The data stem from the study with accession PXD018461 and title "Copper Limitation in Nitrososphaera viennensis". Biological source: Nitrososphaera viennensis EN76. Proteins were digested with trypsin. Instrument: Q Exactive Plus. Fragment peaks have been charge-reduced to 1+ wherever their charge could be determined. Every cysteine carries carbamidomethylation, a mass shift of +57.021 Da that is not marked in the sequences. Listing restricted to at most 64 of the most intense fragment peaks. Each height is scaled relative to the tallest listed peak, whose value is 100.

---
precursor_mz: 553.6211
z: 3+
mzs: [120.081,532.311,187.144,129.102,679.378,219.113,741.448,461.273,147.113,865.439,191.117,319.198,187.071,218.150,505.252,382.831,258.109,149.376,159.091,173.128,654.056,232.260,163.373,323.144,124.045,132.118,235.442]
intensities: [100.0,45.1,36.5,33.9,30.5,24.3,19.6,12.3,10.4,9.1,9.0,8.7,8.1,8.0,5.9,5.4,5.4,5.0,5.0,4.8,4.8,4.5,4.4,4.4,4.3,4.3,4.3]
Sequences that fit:
  ANHSLSLADAFAAATAK - 99%
Formula: C72H115N21O24 | Monoisotopic mass: 1657.8424 Da | Error: -0.5 ppm | Share of listed intensity explained: 75% | Bonds covered: 8 of 16 | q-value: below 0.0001 | Protein: PilT protein domain protein (NVIE_009390, A0A060HER6) | Location: 92-108 | Residues the ladder does not order: A1-H3, S4-A8, D9-A10
Assigned peaks: 147.113 is y1; 218.150 is y2; 319.198 is y3; 461.273 is y5; 532.311 is y6; 679.378 is y7; 865.439 is y9; 323.144 is b3; 129.102 is y1-H2O; 505.252 is b5-H2O; 187.071 is int. AD; 191.117 is int. AF-CO; 219.113 is int. AF; 258.109 is int. ADA; 120.081 is imm F